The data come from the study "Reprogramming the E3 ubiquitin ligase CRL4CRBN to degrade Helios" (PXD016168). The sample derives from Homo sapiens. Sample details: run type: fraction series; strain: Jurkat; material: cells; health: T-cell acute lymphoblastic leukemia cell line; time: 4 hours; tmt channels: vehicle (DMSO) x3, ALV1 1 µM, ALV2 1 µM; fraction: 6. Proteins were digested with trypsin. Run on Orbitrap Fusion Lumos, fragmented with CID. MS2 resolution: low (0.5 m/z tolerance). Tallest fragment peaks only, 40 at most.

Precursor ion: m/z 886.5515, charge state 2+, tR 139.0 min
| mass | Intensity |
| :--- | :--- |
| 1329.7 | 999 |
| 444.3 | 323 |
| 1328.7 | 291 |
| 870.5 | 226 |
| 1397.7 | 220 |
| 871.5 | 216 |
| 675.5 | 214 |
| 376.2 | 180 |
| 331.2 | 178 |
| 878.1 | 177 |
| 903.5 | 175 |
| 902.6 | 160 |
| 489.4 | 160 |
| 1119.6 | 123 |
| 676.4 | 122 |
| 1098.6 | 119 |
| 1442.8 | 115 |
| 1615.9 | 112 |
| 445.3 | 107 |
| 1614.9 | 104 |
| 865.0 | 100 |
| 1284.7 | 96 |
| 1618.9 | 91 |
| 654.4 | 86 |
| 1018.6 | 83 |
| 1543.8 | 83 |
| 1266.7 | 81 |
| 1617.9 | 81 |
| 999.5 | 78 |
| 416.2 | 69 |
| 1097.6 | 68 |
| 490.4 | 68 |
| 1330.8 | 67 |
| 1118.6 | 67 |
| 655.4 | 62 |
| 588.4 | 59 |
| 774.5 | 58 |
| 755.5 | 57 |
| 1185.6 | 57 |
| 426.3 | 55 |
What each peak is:
376.2	y1
489.4	y2
588.4	y3
675.5	y4
774.5	y5
902.6	y6
1118.6	y8
1328.7	y10
331.2	b1
444.3	b2
654.4	b4
755.5	b5
870.5	b6
1097.6	b8
999.5	y7-H2O
426.3	b2-H2O
1266.7	b10-NH3
416.2	a2
445.3	b2 iso1
490.4	y2 iso1
676.4	y4 iso1
Proposed peptide: (+229.16)-TLPLTDQVSVIK(+229.16) (prob. 0.99)
Modifications: a TMT 6/10/11-plex tag on the N-terminus and a TMT 6/10/11-plex tag on K12
Molecular formula: C75[13C]8H144N16[15N]2O23
Calculated mass: 1771.0861 Da
Precursor mass error: +1.3 ppm
Share of listed intensity explained: 47%
Bond coverage: 10 of 11
Protein: Splicing factor 3A subunit 1 (SF3A1, Q15459)
Residues: 730-741
Measured neutral mass: 1771.088 Da
Stretches of unproven order: P3-L4